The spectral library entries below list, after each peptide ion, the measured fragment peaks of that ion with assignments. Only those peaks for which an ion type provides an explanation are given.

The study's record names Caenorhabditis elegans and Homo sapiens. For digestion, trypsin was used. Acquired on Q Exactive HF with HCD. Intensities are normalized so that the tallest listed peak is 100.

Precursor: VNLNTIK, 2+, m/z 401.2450
{72.081, 100%} (imm. V)
{84.080, 3%} (imm. K-NH3)
{86.096, 17%} (imm. L/I)
{87.055, 1%} (imm. N)
{129.102, 3%} (y1-H2O)
{130.086, 2%} (y1-NH3)
{147.112, 6%} (y1)
{186.123, 2%} (a2)
{197.092, 3%} (b2-NH3)
{214.118, 5%} (b2)
{228.134, 4%} (int(NL))
{260.196, 2%} (y2)
{311.170, 2%} (int(LNT-H2O))
{329.181, 2%} (int(LNT))
{361.244, 2%} (y3)
{443.223, 1%} (int(NLNT))
{475.287, 2%} (y4)
{588.367, 2%} (y5)
Chance of being right: 98%

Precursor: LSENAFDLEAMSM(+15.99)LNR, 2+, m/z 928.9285
{158.093, 39%} (y1-NH3)
{173.128, 37%} (a2)
{175.119, 75%} (y1)
{183.113, 53%} (b2-H2O)
{201.123, 100%} (b2)
{312.157, 30%} (b3-H2O)
{331.126, 49%} (int(SEN))
{333.155, 29%} (int(NAF))
{498.222, 34%} (b5-NH3)
{515.248, 44%} (b5)
{572.318, 31%} (y5-CH4SO)
{636.315, 49%} (y5)
{703.356, 30%} (y6-CH4SO)
{767.358, 41%} (y6)
{774.395, 81%} (y7-CH4SO)
{838.392, 100%} (y7)
{903.435, 74%} (y8-CH4SO)
{967.439, 99%} (y8)
{1080.519, 41%} (y9)
{1195.552, 97%} (y10)
{1342.605, 87%} (y11)
{1349.648, 32%} (y12-CH4SO)
Chance of being right: 98%